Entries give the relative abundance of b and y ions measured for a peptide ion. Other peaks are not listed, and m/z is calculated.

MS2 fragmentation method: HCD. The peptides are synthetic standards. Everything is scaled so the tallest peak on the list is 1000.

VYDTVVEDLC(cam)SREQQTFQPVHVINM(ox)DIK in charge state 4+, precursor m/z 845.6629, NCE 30
147.113 [680] <y1> | 260.197 [1000] <y2> | 263.139 [905] <b2> | 378.166 [587] <b3> | 479.214 [659] <b4> | 493.260 [319] <y8²⁺> | 522.259 [149] <y4> | 578.282 [197] <b5>
591.321 [581] <y10²⁺> | 636.302 [239] <y5> | 749.386 [425] <y6> | 820.411 [216] <y20³⁺> | 843.438 [148] <y14²⁺> | 848.455 [415] <y7> | 901.767 [331] <y22³⁺> | 934.790 [463] <y23³⁺>
953.464 [133] <b24³⁺> | 967.813 [112] <y24³⁺> | 985.514 [477] <y8> | 1034.504 [236] <b9> | 1039.838 [150] <y26³⁺> | 1040.818 [210] <b26³⁺> | 1084.582 [209] <y9> | 1181.635 [859] <y10>
1309.693 [115] <y11> | 1401.681 [120] <y23²⁺> | 1429.693 [111] <b24²⁺>

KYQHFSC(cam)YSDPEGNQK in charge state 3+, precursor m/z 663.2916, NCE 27
147.113 [58] <y1> | 195.111 [13] <y3²⁺> | 275.171 [27] <y2> | 279.145 [22] <b4²⁺> | 292.166 [15] <b2> | 336.669 [367] <y6²⁺> | 352.679 [27] <b5²⁺> | 389.214 [20] <y3>
394.183 [60] <y7²⁺> | 396.195 [56] <b6²⁺> | 420.224 [39] <b3> | 446.236 [136] <y4> | 476.211 [139] <b7²⁺> | 519.230 [13] <y9²⁺> | 557.283 [139] <b4> | 557.742 [170] <b8²⁺>
575.278 [73] <y5> | 599.246 [27] <y10²⁺> | 601.258 [129] <b9²⁺> | 658.772 [515] <b10²⁺> | 672.331 [1000] <y6> | 704.352 [93] <b5> | 707.298 [16] <b11²⁺> | 716.296 [20] <y12²⁺>
771.820 [29] <b12²⁺> | 784.825 [62] <y13²⁺> | 787.358 [211] <y7> | 791.383 [63] <b6> | 800.330 [51] <b13²⁺> | 848.855 [22] <y14²⁺> | 857.352 [28] <b14²⁺> | 874.390 [337] <y8>
921.381 [23] <b15²⁺> | 930.386 [51] <y15²⁺> | 951.414 [71] <b7> | 1037.453 [96] <y9> | 1114.477 [28] <b8> | 1197.484 [38] <y10> | 1201.510 [15] <b9> | 1284.516 [42] <y11>
1316.536 [88] <b10> | 1431.584 [15] <y12>

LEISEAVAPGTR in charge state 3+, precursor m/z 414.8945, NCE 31
175.119 [318] <y1> | 215.624 [496] <y4²⁺> | 243.134 [236] <b2> | 251.143 [105] <y5²⁺> | 333.188 [195] <y3> | 356.218 [71] <b3> | 430.241 [1000] <y4> | 501.278 [240] <y5>
572.293 [70] <b5> | 643.330 [157] <b6> | 742.398 [41] <b7>

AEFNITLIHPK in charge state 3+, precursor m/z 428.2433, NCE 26
147.113 [133] <y1> | 201.087 [659] <b2> | 244.166 [1000] <y2> | 354.724 [76] <y6²⁺> | 381.224 [222] <y3> | 411.266 [161] <y7²⁺> | 462.198 [122] <b4> | 468.287 [204] <y8²⁺>
494.309 [141] <y4> | 541.821 [628] <y9²⁺> | 607.393 [458] <y5> | 708.440 [953] <y6> | 821.524 [430] <y7> | 935.567 [179] <y8>

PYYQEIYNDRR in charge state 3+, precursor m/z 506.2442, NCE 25
166.114 [114] <y2²⁺> | 175.119 [15] <y1> | 261.123 [162] <b2> | 331.220 [53] <y2> | 362.180 [9] <y5²⁺> | 418.722 [63] <y6²⁺> | 424.187 [26] <b3> | 483.244 [51] <y7²⁺>
547.273 [148] <y8²⁺> | 560.290 [7] <y4> | 628.805 [1000] <y9²⁺> | 681.288 [22] <b5> | 710.336 [648] <y10²⁺> | 723.353 [7] <y5> | 794.372 [9] <b6> | 1186.505 [16] <b9>

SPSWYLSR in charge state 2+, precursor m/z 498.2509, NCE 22
175.119 [38] <y1> | 185.092 [542] <b2> | 262.151 [137] <y2> | 272.124 [174] <b3> | 362.692 [26] <y5²⁺> | 375.235 [242] <y3> | 406.208 [270] <y6²⁺> | 454.735 [1000] <y7²⁺>
458.203 [121] <b4> | 538.298 [939] <y4> | 621.267 [64] <b5> | 724.378 [471] <y5> | 734.351 [54] <b6> | 811.410 [926] <y6> | 821.383 [11] <b7> | 908.462 [51] <y7>